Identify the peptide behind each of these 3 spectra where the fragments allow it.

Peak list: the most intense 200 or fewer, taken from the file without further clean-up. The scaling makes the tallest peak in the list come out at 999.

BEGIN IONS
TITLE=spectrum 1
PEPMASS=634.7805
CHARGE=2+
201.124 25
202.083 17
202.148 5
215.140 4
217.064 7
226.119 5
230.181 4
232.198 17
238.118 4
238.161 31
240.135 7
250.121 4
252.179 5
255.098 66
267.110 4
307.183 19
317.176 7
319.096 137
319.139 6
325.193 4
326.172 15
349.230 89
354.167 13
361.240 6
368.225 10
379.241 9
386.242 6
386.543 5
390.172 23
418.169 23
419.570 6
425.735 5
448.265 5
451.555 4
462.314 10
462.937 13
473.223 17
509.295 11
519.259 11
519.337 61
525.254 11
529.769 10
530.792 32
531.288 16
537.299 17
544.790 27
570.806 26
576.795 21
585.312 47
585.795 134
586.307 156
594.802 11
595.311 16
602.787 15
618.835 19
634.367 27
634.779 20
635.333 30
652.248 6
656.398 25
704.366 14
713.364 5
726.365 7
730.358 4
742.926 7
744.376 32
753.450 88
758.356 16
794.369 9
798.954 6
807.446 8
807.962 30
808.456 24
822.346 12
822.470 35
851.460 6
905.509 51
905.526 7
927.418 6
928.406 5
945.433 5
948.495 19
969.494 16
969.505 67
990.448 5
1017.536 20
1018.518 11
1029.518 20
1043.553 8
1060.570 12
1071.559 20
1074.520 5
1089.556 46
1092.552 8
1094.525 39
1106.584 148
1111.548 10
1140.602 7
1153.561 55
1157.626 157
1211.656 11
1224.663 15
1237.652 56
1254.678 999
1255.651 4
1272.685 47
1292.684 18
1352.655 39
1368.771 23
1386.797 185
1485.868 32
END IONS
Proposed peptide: SNM[Oxidation]S[Phospho]PHGLPAR[Label:13C(6)] (fairly confident)
Peak annotations:
b2 202.08
y2 252.18
y3 349.23
y4 462.31
y5 519.34
parent-H3PO4^2 585.80
parent-CH4SO^2 602.79
b6-H3PO4 652.25
y6 656.40
y7 753.45
y8-H3PO4 822.47
y9-H3PO4 969.51
b10-H3PO4 990.45

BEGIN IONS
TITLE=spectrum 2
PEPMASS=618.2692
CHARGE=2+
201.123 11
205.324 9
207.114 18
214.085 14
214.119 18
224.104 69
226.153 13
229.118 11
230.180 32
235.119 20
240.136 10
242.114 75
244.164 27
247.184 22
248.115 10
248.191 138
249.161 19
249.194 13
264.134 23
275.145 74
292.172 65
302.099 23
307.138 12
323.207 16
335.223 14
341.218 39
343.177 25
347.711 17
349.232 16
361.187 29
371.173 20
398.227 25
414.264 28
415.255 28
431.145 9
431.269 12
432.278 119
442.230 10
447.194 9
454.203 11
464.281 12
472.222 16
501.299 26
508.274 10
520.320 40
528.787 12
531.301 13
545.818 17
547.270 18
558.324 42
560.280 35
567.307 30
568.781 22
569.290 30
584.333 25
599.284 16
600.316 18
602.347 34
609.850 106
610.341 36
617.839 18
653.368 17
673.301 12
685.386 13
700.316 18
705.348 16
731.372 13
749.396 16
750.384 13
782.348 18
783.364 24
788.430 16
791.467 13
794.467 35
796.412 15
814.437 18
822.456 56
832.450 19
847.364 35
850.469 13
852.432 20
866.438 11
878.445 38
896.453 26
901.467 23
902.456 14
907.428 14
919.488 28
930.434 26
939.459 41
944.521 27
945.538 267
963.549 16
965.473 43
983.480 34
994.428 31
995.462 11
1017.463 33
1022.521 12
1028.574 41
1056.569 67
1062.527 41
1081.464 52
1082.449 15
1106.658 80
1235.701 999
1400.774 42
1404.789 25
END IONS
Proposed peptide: GPSFM[Oxidation]TS[Phospho]PSPK[Label:2H(4)] (fairly confident)
Peak annotations:
a3 214.12
b3-H2O 224.10
y2-H2O 230.18
b3 242.11
y2 248.19
y2 13C 249.19
y3 335.22
b4-H2O 371.17
y4-H2O 414.26
y4-NH3 415.26
y4 432.28
b5-CH4SO 472.22
y5-H3PO4 501.30
parent-H3PO4^2 569.29
y5 599.28
y6-H3PO4 602.35
y6 700.32
y7-H3PO4 749.40
y7-CH4SO 783.36
y7 847.36
y8-H3PO4 896.45
y8-CH4SO 930.43
y9-H3PO4 983.48
y8 994.43
y9-CH4SO 1017.46
y9 1081.46

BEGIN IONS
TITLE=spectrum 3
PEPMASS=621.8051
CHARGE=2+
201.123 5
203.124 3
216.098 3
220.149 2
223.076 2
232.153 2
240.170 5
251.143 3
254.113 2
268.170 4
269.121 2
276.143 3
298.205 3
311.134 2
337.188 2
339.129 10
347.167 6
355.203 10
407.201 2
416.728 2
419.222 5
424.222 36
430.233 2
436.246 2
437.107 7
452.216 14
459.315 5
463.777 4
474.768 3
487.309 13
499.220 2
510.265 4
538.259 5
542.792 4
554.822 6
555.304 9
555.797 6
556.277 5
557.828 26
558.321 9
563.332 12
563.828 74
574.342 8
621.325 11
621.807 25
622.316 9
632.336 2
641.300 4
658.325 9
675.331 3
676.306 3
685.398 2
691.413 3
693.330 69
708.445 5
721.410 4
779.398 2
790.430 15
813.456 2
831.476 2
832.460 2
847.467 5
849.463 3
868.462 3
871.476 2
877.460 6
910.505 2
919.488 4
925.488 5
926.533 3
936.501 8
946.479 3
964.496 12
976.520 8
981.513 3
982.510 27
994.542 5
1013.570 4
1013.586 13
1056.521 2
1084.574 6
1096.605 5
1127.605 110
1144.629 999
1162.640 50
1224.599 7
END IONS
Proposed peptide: R[Label:13C(6)]GGPISFS[Phospho]SSR[Label:13C(6)] (tentative) / R[Label:13C(6)]GGPISFSSS[Phospho]R[Label:13C(6)] (doubtful) / R[Label:13C(6)]GGPIS[Phospho]FSSSR[Label:13C(6)] (doubtful) / R[Label:13C(6)]GGPISFSS[Phospho]SR[Label:13C(6)] (doubtful)
Peak annotations under the best match:
b2-NH3 203.12
b2 220.15
y2-NH3 251.14
y2 268.17
y3-H2O 337.19
y3 355.20
y4-H3PO4 424.22
a5 459.32
b5 487.31
b6 574.34
parent^2 621.81
y6-H3PO4 658.33
b7 721.41
b8-H3PO4 790.43
y8-H3PO4 868.46
b9-H3PO4 877.46
y9-H3PO4 925.49
b10-H3PO4 964.50
y10-H3PO4 982.51

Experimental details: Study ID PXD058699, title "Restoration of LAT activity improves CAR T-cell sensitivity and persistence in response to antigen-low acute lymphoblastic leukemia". Sample: Homo sapiens. Proteins were digested with trypsin. MS instrument: Q Exactive HF-X. The software merged each recognised isotope cluster into one peak at charge 1.